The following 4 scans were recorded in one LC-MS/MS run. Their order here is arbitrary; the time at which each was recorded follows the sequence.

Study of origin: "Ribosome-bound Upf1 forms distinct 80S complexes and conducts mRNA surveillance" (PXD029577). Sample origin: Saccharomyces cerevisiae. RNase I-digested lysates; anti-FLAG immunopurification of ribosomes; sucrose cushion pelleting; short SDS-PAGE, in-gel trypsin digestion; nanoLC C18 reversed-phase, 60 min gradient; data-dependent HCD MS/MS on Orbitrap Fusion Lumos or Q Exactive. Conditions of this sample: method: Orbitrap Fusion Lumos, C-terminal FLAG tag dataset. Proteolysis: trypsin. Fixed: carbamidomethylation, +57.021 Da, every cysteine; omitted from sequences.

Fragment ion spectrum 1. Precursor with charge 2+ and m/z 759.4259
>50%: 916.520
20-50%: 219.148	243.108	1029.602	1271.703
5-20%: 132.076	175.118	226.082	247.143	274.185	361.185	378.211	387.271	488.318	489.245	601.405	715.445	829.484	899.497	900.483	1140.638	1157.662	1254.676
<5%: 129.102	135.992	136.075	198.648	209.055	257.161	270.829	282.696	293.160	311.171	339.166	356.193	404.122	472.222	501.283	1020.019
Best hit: FVNQISNNITIVR [99%]
Explained peaks: [(175.118, "y1"), (219.148, "a2"), (243.108, "int. NQ"), (247.143, "b2"), (257.161, "y2-NH3"), (274.185, "y2"), (356.193, "int. NQI"), (361.185, "b3"), (387.271, "y3"), (472.222, "b4-NH3"), (488.318, "y4"), (489.245, "b4"), (601.405, "y5"), (715.445, "y6"), (829.484, "y7"), (899.497, "y8-NH3"), (916.520, "y8"), (1029.602, "y9"), (1140.638, "y10-NH3"), (1157.662, "y10"), (1254.676, "y11-NH3"), (1271.703, "y11")]
Eluted at 37.5 min

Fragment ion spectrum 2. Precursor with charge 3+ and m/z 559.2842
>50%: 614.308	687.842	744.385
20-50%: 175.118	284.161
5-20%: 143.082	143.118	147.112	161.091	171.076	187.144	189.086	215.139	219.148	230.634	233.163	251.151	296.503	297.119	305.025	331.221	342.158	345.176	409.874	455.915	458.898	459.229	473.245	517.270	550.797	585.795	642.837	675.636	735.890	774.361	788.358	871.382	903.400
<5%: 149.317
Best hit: STLFGHLETTEERR [99%]
Explained peaks: [(161.091, "a2"), (171.076, "b2-H2O"), (175.118, "y1"), (187.144, "int. TL-CO"), (189.086, "b2"), (215.139, "int. TL"), (230.634, "y3^2"), (251.151, "int. HL"), (284.161, "b3-H2O"), (331.221, "y2"), (342.158, "int. FGH"), (458.898, "y11^3"), (459.229, "y11^3 iso1"), (517.270, "y8^2"), (585.795, "y9^2"), (614.308, "y10^2"), (687.842, "y11^2"), (744.385, "y12^2"), (774.361, "y6-NH3")]
Eluted at 29.0 min

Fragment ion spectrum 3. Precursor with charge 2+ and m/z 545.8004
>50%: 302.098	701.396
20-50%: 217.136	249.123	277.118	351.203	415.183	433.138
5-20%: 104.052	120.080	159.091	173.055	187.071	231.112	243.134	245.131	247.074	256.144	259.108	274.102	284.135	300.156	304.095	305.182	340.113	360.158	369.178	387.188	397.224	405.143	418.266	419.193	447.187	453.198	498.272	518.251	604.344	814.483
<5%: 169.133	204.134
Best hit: EFLPWLTGK [99%]
Explained peaks: [(120.080, "Imm-F"), (159.091, "Imm-W"), (204.134, "y2"), (249.123, "a2"), (259.108, "b2-H2O"), (277.118, "b2"), (305.182, "y3"), (351.203, "y6^2"), (397.224, "int. LPW"), (418.266, "y4"), (498.272, "int. PWLT"), (604.344, "y5"), (701.396, "y6"), (814.483, "y7")]
Eluted at 50.6 min

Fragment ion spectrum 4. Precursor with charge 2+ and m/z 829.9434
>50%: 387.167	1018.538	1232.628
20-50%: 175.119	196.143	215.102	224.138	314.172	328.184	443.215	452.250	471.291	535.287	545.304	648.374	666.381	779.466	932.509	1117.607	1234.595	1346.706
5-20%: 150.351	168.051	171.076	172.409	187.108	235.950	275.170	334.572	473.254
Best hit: VDVIDVSCIIGEAIR [99%]
Explained peaks: [(175.119, "y1"), (187.108, "a2"), (215.102, "b2"), (314.172, "b3"), (328.184, "int. DVI"), (443.215, "int. DVID"), (545.304, "y5"), (1018.538, "y9"), (1117.607, "y10"), (1232.628, "y11")]
Eluted at 58.2 min